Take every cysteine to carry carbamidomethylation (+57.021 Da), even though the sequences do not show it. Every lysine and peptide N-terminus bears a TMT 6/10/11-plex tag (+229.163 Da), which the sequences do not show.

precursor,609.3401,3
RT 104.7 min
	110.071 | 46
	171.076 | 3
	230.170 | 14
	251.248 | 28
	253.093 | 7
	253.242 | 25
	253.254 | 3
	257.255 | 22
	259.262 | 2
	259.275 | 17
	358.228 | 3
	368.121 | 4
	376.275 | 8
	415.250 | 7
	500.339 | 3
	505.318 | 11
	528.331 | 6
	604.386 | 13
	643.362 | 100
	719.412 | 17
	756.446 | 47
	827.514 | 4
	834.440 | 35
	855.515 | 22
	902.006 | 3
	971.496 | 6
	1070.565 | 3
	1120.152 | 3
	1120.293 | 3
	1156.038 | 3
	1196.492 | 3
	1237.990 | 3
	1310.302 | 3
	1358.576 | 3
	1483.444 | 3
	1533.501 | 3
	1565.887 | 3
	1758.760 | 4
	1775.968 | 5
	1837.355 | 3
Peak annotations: y(1) +K (376.275), y(2) +E (505.318), y(3) +V (604.386), y(4) +D (719.412), y(5) +D (834.440), y(6) +H (971.496), y(7) +V (1070.565), b(1) +Q (358.228), b(2) +G (415.250), b(3) +I (528.331), b(4) +D (643.362), b(5) +L (756.446), b(6) +V (855.515), a(3) (500.339), a(6) (827.514), internal HD (253.093), internal HDD (368.121), imm(H) (110.071), whole tag (230.170)
Best match: QGIDLVHDDVEK [99%]
Formula: C74[13C]8H134N18[15N]2O26; Precursor mass error: -0.1 ppm; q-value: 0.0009; Residues the ladder does not order: none

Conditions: The sample originates from Mytilus galloprovincialis. Proteolytic enzyme: trypsin. Which instrument? LTQ Orbitrap Elite.